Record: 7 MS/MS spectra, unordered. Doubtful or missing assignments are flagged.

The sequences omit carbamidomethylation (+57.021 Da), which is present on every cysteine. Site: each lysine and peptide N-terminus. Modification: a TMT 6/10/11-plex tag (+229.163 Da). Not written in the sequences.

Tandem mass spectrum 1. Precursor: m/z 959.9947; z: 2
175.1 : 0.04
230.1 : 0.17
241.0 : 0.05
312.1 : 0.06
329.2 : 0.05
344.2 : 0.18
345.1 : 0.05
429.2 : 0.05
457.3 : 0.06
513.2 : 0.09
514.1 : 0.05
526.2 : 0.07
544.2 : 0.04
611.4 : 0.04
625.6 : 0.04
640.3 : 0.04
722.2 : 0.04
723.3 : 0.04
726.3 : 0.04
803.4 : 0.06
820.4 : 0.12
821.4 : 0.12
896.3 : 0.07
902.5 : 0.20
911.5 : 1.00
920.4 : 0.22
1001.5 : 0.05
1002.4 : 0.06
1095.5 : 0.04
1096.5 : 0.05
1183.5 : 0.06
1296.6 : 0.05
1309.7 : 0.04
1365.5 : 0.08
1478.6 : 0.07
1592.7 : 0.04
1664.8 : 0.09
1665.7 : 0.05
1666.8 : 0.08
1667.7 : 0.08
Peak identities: y1 at 175.1, y3 at 329.2, y5 at 513.2, y8 at 820.4, y11 at 1095.5, b1 at 344.2, b2 at 457.3, b3 at 544.2, y3-NH3 at 312.1, y8-NH3 at 803.4, b3-H2O at 526.2, b4-NH3 at 640.3, b5-H3PO4 at 726.3, b8-H3PO4 at 1001.5, a2 at 429.2
Putative peptide: NLSLS[Phospho]SSTPPLPSPGR
P(correct): 0.60
Next best: NLS[Phospho]LSSSTPPLPSPGR [0.20]; NLSLSSS[Phospho]TPPLPSPGR [0.05]; NLSLSS[Phospho]STPPLPSPGR [0.05]
These differ only in where the modification sits.
Protein's organism: Homo sapiens

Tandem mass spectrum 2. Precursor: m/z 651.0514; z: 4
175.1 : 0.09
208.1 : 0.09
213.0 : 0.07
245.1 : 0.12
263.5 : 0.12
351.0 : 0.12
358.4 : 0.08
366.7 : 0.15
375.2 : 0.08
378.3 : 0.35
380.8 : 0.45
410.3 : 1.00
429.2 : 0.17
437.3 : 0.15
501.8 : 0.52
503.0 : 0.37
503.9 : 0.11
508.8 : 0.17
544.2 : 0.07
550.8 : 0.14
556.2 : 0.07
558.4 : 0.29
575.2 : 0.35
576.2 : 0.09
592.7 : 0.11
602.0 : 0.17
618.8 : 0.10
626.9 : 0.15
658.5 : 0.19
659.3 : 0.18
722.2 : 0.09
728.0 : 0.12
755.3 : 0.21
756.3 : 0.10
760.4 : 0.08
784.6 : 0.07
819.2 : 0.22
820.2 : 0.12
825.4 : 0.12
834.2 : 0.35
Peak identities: y1 at 175.1, y3 at 375.2, y5 at 575.2, y6 at 722.2, y7 at 819.2, y7++ at 410.3, b1 at 358.4, b2 at 429.2, b5 at 760.4, b5++ at 380.8, b6++ at 437.3, b7++ at 501.8, b8++ at 558.4, b9++ at 602.0, b13++ at 834.2, y10-H3PO4++ at 550.8, b13-H2O++ at 825.4, y5 13C at 576.2, y7 13C at 820.2
Putative peptide: QAPPHIELSNSS[Phospho]PDPM[Oxidation]AEAER
P(correct): 0.75
Next best: QAPPHIELSNS[Phospho]SPDPM[Oxidation]AEAER [0.15]; QAPPHIELS[Phospho]NSSPDPM[Oxidation]AEAER [0.10]
These differ only in where the modification sits.
Protein's organism: Homo sapiens

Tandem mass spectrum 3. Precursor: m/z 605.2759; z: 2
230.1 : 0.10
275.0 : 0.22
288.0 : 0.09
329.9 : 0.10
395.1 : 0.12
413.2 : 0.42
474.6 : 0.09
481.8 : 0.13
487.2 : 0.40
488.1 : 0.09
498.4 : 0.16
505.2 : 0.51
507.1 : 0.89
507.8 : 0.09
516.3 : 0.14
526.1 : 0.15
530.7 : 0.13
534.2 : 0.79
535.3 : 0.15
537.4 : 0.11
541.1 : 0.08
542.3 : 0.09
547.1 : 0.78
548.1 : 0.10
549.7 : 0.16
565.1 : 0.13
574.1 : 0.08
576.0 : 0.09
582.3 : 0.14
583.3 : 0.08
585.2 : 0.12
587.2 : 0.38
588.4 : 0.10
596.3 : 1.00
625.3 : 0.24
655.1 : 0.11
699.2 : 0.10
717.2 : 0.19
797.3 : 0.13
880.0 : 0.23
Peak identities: no assignments
Putative peptide: no reliable match

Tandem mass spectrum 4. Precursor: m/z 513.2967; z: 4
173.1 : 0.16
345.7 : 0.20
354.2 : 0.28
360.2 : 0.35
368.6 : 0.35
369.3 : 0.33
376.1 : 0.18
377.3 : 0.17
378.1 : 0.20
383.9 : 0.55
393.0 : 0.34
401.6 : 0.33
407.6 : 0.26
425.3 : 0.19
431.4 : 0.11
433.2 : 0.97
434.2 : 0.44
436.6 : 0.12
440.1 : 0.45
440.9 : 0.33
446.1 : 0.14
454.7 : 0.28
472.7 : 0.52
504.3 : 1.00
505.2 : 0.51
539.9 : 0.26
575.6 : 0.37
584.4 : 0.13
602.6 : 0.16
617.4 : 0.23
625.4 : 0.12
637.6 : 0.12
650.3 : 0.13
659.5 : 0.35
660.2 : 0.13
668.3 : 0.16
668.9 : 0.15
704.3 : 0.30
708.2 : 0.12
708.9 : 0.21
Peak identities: y1 at 376.1, y2 at 433.2, y3 at 504.3, y4 at 617.4, y5 at 704.3, b4++ at 454.7, b6+++ at 393.0, b7-H3PO4++ at 575.6, b9-H3PO4++ at 668.3
Putative peptide: KPSHTS[Phospho]AVSIAGK
P(correct): 0.55
Next best: KPSHTSAVS[Phospho]IAGK [0.25]; KPS[Phospho]HTSAVSIAGK [0.10]
These differ only in where the modification sits.
Protein's organism: Homo sapiens

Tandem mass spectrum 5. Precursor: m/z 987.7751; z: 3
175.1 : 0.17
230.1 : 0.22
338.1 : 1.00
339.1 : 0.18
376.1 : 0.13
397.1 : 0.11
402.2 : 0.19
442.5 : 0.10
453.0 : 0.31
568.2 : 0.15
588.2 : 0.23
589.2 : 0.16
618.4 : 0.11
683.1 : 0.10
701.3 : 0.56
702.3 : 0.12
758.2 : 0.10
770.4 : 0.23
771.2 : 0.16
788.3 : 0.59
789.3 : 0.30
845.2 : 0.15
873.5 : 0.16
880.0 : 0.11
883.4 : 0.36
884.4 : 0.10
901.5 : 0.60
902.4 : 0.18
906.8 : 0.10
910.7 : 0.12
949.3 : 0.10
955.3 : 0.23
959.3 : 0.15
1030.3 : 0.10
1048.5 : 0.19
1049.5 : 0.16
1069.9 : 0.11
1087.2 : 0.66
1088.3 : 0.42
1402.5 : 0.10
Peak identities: y1 at 175.1, y2 at 338.1, y3 at 453.0, y4 at 568.2, y6 at 845.2, y7 at 959.3, y8 at 1030.3, b2 at 402.2, b3 at 588.2, b5 at 788.3, b6 at 901.5, b7 at 1048.5, b5-H2O at 770.4, b6-H2O at 883.4, b4 or y12++ at 701.3, a6 or y15++ at 873.5, y18++ or y9 at 1087.2, precursor-H3PO4+++ at 955.3, b5 13C at 789.3, b6-H2O 13C at 884.4, b6 13C at 902.4, b7 13C at 1049.5
Putative peptide: ATWLSLFS[Phospho]SEESNLGANNYDDYR
P(correct): 0.40
Next best: ATWLSLFSSEES[Phospho]NLGANNYDDYR [0.30]; ATWLSLFSS[Phospho]EESNLGANNYDDYR [0.25]
These differ only in where the modification sits.
Protein's organism: Homo sapiens

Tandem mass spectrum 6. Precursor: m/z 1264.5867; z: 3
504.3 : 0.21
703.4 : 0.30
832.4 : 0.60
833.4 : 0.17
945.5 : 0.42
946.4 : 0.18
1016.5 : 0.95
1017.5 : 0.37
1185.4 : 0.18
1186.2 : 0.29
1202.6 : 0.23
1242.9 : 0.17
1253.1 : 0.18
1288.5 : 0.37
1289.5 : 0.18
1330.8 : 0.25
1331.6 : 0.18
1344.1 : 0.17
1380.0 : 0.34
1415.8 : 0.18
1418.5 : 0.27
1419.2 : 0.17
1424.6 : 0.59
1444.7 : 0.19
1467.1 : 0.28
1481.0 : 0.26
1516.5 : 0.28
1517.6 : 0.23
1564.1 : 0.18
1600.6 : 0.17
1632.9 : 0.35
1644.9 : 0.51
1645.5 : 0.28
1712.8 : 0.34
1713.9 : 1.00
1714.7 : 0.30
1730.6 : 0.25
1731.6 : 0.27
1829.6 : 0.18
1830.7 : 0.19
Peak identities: no assignments
Putative peptide: no peptide assigned

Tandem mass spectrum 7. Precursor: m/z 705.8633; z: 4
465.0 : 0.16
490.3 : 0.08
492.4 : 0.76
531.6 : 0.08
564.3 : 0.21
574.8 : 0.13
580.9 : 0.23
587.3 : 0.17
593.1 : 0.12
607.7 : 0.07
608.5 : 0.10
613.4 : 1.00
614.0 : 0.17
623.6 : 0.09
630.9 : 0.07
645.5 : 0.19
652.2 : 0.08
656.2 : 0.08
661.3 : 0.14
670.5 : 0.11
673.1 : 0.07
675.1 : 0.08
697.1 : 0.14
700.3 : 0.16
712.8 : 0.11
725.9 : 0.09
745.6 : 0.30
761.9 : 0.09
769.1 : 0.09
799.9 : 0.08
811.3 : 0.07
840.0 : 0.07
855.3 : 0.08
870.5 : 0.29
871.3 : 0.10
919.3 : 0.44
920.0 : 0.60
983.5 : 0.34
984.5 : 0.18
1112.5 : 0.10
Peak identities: y5 at 587.3, y6 at 700.3, y9 at 983.5, y9++ at 492.4, y10 at 1112.5, y17+++ at 630.9, b11++ at 855.3, b16+++ at 745.6, y7-H2O at 811.3, b8-H3PO4++ at 670.5, b12-H3PO4++ at 870.5, y11++ or b12+++ at 613.4, b17+++ or y19+++ at 769.1, b12++ or b13-H3PO4++ at 919.3, y9 13C at 984.5
Putative peptide: TWKGS[Phospho]DHSASLEPGELAELVR
P(correct): 0.40
Next best: TWKGSDHS[Phospho]ASLEPGELAELVR [0.35]; TWKGSDHSAS[Phospho]LEPGELAELVR [0.15]; T[Phospho]WKGSDHSASLEPGELAELVR [0.10]
These differ only in where the modification sits.
Protein's organism: Homo sapiens

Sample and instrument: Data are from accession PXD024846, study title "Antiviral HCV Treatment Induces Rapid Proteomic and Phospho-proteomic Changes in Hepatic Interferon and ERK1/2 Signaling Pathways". The specimen is from Homo sapiens. Data acquired on Orbitrap Fusion. Fragment tolerance: 0.5 m/z.